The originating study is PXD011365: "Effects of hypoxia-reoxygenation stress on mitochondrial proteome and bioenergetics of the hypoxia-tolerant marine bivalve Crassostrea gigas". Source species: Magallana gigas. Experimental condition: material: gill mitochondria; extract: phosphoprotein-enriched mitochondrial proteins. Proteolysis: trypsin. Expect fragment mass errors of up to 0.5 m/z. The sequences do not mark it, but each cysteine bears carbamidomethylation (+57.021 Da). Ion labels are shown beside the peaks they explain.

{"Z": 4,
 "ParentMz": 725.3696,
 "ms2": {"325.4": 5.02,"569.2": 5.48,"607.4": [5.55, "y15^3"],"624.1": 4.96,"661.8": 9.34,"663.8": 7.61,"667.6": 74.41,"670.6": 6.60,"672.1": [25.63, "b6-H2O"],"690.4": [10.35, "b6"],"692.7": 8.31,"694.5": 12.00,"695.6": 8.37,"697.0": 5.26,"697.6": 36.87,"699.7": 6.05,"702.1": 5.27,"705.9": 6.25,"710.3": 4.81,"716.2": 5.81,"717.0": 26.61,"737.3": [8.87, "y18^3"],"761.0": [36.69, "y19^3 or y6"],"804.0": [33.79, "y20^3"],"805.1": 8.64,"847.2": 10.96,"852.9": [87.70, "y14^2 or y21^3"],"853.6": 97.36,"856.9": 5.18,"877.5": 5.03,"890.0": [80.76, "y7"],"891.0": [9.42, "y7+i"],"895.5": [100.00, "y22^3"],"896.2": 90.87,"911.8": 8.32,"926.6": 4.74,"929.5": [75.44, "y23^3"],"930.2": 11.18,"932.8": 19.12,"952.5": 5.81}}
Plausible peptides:
1. ITQFEAEFLDHVKGHQQEMLTQIR, highly likely, 90%
Mods: none
Chemical formula: C128H200N36O39S
Calculated mass: 2897.4494 Da
Mass error: -0.0 ppm
Explained intensity: 48%
Bonds covered: 6 of 23
Stretches of unproven order: Q3-F4, E5-A6, E7-L9, D10-Q17, E18-R24